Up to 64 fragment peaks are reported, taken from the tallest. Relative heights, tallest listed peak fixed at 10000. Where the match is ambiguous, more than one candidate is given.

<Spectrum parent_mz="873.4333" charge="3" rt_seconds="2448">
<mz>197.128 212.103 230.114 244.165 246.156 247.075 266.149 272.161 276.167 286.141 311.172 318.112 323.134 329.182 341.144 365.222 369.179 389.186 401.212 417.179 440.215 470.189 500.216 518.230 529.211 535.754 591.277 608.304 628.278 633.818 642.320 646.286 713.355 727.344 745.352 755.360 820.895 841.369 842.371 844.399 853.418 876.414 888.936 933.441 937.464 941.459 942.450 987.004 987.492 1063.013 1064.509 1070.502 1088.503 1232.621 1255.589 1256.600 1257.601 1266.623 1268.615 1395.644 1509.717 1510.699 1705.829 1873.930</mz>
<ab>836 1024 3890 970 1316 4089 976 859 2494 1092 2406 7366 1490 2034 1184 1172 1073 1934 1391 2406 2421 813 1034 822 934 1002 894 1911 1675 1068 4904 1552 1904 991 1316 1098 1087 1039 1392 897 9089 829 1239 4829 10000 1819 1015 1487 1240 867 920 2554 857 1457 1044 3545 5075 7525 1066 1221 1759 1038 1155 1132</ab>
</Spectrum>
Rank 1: MDAVTQVPAPVNEPVHGYAPGSPER (high, 99%)
Modified residues: none
Molecular formula: C114H176N32O37S
Calculated mass: 2617.2595 Da
Mass error: +7.1 ppm
Cleavages seen: 16 of 24
Source protein: L-glutamate gamma-semialdehyde dehydrogenase (pruA, A0ABY6IC57)
Location: 1-25
Interpreted peaks:
197.128,internal-VP
212.103,internal-TQ-H2O
230.114,internal-TQ
247.075,b2
266.149,internal-PAP
272.161,internal-AVT
286.141,internal-DAV
311.172,internal-PVN
318.112,b3
323.134,internal-NEP-H2O
329.182,internal-VTQ
341.144,internal-NEP
389.186,a4
401.212,y3
417.179,b4
440.215,internal-PVNE
500.216,b5-H2O
518.230,b5
535.754,y10++
608.304,internal-PAPVNE
628.278,b6-H2O
633.818,y12++
642.320,y6
646.286,b6
713.355,y7
727.344,b7-H2O
745.352,b7
755.360,y14++
853.418,y16++
876.414,y8
888.936,y17++
933.441,y9
937.464,y18++
987.004,y19++
1070.502,y10
1266.623,y12
1509.717,y14
1705.829,y16
1873.930,y18

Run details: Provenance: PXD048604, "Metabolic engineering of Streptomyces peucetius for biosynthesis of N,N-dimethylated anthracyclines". The material is from Streptomyces peucetius subsp. caesius. The peptides come from proteins digested with trypsin. Acquisition details: instrument Q Exactive HF, fragmentation HCD.